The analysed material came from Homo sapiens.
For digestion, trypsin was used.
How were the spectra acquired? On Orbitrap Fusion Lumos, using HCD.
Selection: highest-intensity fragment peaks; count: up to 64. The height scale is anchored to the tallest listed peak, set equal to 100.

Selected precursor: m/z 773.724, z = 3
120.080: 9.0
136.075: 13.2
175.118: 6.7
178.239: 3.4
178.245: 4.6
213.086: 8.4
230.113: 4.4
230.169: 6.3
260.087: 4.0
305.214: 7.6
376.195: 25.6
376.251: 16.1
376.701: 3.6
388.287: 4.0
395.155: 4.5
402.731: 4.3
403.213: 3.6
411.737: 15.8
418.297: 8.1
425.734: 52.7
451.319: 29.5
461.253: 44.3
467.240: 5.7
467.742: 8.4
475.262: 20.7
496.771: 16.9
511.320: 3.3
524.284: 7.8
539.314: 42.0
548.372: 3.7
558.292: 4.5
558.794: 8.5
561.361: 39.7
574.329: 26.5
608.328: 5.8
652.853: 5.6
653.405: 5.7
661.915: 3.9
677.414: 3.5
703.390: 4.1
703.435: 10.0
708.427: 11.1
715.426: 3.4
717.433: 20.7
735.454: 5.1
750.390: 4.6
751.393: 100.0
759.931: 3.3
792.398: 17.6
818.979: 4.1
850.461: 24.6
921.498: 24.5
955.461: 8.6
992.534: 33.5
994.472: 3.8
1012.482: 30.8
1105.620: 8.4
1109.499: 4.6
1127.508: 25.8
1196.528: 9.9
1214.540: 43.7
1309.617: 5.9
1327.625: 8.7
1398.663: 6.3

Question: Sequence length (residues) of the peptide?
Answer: The peptide has 18 residues.

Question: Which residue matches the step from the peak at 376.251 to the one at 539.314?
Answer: Taking the difference yields 163.063, in agreement with tyrosine (Y), residue mass 163.063.

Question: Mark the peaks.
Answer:
y1 +R 175.118
y3 +SN 376.195
y4 +V 475.262
y5 +V 574.329
y6 +W(diox) 792.398
y7 +Y 955.461
y8 +G 1012.482
y9 +D 1127.508
y10 +S 1214.540
y11 +L 1327.625
y12 +A 1398.663
b1 +(tmtpro)-A 376.251
b2 +Y 539.314
b4 +PD 751.393
b5 +V 850.461
b6 +A 921.498
b7 +A 992.534
b8 +L 1105.620
y8-H2O 994.472
y9-H2O 1109.499
y10-H2O 1196.528
y11-H2O 1309.617
a2 511.320
internal PD 213.086
internal SDG 260.087
immonium Y 136.075
cleaved tag 305.214

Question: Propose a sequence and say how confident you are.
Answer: {"(tmtpro)-AYPDVAALSDGYW(diox)VVSNR": "good"}

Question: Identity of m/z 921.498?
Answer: Ion b6 is the peak at m/z 921.498: the first 6 residues (AYPDVA), charge 1+.

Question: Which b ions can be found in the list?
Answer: b1, b2, b4, b5, b6, b7 and b8.